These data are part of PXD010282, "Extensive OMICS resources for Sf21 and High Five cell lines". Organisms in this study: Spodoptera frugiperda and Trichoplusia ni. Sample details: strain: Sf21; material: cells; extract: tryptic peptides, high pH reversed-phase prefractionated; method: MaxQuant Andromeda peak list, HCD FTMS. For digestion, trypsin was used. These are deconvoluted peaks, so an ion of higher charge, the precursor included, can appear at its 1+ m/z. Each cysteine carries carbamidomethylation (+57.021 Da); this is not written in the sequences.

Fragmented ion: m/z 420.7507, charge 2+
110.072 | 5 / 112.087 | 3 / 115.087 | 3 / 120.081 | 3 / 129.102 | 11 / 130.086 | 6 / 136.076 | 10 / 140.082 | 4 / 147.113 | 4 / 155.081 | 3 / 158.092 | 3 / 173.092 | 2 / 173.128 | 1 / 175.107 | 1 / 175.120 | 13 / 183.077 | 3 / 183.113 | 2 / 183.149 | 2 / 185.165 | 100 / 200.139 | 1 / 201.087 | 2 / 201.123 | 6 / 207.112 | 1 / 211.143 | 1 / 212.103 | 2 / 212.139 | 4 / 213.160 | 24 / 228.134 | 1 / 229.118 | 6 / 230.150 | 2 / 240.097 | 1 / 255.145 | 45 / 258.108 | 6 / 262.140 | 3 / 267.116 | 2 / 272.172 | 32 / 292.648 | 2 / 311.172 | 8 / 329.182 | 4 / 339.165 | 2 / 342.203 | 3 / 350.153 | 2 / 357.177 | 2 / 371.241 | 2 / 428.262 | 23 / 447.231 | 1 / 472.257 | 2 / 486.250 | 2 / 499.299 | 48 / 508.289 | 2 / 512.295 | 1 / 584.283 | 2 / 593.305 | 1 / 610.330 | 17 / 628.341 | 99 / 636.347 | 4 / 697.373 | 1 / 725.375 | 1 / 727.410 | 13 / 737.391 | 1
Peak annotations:
175.120 → y1 +R
272.172 → y2 +P
371.241 → y3 +V
428.262 → y4 +G
499.299 → y5 +A
628.341 → y6 +E
727.410 → y7 +V
213.160 → b2 +LV
342.203 → b3 +E
158.092 → y1-NH3
255.145 → y2-NH3
610.330 → y6-H2O
185.165 → a2
173.092 → int. EA-CO
183.077 → int. EA-H2O
201.087 → int. EA
201.123 → int. VE-CO
228.134 → int. AGV
229.118 → int. VE
240.097 → int. EAG-H2O
258.108 → int. EAG
357.177 → int. VEAG
112.087 → immonium R-NH3
Best hit: LVEAGVPR (very high, 99%)
Mods: none
Elemental formula: C37H65N11O11
Explained intensity: 81%
Order taken from the database: none